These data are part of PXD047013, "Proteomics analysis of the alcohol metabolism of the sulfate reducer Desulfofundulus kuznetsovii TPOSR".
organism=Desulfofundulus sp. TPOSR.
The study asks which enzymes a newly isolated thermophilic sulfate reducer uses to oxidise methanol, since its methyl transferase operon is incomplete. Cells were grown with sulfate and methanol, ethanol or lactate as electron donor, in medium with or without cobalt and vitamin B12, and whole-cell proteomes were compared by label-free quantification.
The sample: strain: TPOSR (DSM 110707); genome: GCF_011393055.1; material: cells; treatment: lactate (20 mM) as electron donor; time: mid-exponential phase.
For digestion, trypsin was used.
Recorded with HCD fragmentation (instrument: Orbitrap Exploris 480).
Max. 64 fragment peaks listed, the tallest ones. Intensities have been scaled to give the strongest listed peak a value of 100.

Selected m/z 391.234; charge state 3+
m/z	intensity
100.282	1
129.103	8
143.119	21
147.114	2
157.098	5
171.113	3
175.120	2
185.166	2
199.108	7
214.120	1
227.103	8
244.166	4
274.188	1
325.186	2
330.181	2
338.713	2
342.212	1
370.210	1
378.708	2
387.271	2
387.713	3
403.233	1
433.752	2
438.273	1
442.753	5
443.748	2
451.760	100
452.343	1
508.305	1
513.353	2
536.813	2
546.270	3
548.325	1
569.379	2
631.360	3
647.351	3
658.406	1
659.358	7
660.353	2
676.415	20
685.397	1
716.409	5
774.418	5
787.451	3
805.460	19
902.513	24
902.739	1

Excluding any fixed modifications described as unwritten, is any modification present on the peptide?
No modifications to list.

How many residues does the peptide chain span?
A total of 10 residues.

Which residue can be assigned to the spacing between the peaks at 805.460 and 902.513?
The match is proline (P): gap 97.053, residue mass 97.053.

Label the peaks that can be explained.
- 451.76: y(7)^2
- 902.51: y(7)
- 143.12: int(GI-CO)
- 676.42: y(5)
- 805.46: y(6)
- 129.10: a(2)
- 227.10: int(PE)
- 199.11: int(PE-CO)
- 659.36: int(PEYRL)
- 157.10: b(2)
- 442.75: y(7)-H2O^2
- 244.17: y(2)
- 171.11: int(GI)
- 546.27: int(PEYR)
- 787.45: y(6)-H2O
- 536.81: y(9)^2
- 147.11: y(1)
- 338.71: y(5)^2
- 513.35: y(4)
- 508.31: y(8)^2
- 403.23: y(6)^2

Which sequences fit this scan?
VGIPEYRLPK
Certainty: high, 99%
Other contenders: nothing close

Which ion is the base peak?
The ion at m/z 451.760 is y(7)^2, corresponding to the last 7 residues (PEYRLPK), charge 2+.

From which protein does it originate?
FAD-dependent oxidoreductase (GFC01_04355, A0A6N7IQQ7, Desulfofundulus thermobenzoicus), residues 292 to 301 (not unique: other genes encoding it, 1).

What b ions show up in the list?
b2.

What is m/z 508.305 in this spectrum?
Identity of m/z 508.305: y(8)^2 - the last 8 residues (IPEYRLPK), charge 2+.